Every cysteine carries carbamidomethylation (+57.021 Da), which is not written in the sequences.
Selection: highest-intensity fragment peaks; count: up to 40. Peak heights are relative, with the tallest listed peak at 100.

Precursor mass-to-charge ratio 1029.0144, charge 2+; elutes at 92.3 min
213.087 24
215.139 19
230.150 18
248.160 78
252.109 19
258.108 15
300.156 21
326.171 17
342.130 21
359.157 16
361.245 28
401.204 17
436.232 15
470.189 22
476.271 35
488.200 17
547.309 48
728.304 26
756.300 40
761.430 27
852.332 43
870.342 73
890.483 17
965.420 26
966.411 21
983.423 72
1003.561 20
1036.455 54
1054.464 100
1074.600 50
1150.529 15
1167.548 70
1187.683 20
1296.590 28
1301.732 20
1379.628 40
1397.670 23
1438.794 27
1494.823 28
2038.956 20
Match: ETEQMHNIALETIADITK
Probability correct: 99%
PTMs: none; Molecular formula: C87H145N23O32S; Calculated mass: 2056.0147 Da; Mass error: -0.2 ppm; Bonds covered: 12 of 17; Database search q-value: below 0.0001
Ions assigned:
1054.464	b9
248.160	y2
870.342	b7
983.423	b8
1167.548	b10
1036.455	b9-18
1074.600	y10
547.309	y5
852.332	b7-18
1379.628	b12-18
756.300	b6
476.271	y4
361.245	y3
1296.590	b11
1438.794	y13
728.304	a6
965.420	b8-18
213.087	b2-18
470.189	b4-18
342.130	b3-18
300.156	int(IAD)
1301.732	y12
1003.561	y9
1187.683	y11
215.139	int(TI)
252.109	int(HN)
230.150	y2-18
401.204	int(TIAD)
890.483	y8
488.200	b4
359.157	int(TEQ)
1150.529	b10-17
258.108	int(EQ)
436.232	int(HNIA)

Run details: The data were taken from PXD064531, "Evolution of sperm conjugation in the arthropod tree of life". Sample details: organism: Cuerna striata; material: spermatostyles (pooled from several males); extract: SDS-PAGE gel slice, in-gel tryptic digest; fraction: gel slice 2. The digest was prepared with trypsin. Which instrument? Orbitrap Fusion Lumos.